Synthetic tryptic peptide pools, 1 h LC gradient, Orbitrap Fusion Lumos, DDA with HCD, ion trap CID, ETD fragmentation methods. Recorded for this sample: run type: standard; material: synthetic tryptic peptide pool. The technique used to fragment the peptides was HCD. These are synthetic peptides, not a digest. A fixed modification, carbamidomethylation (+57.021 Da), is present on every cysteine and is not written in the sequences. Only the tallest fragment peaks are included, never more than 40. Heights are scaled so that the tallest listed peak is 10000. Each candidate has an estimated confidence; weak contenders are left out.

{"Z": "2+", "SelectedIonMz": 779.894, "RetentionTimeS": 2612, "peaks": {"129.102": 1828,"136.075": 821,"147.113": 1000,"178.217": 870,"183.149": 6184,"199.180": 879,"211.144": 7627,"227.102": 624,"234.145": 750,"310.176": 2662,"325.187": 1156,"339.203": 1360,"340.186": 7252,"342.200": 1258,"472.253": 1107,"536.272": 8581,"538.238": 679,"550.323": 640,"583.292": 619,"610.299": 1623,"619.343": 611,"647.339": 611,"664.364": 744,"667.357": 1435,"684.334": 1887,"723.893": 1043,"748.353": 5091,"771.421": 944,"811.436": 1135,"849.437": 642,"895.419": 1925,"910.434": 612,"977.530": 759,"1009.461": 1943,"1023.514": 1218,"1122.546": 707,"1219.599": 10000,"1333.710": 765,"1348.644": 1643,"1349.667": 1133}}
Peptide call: PLEPLNFPDPEYK - secure
PTMs: none | Intensity explained: 84% | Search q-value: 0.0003 | Precursor neutral mass: 1557.773 Da
Fragment annotation: y1 (147.113); y2 (310.176); y4 (536.272); y6 (748.353); y7 (895.419); y8 (1009.461); y9 (1122.546); y10 (1219.599); y10^2 (610.299); y11 (1348.644); b2 (211.144); b3 (340.186); b5 (550.323); b6 (664.364); b7 (811.436); b9 (1023.514); y1-H2O (129.102); b6-NH3 (647.339); a2 (183.149); int. EP (227.102); int. PLN (325.187); int. PLNF (472.253); int. PLNFPD (684.334); Imm-Y (136.075); y11 isotope (1349.667)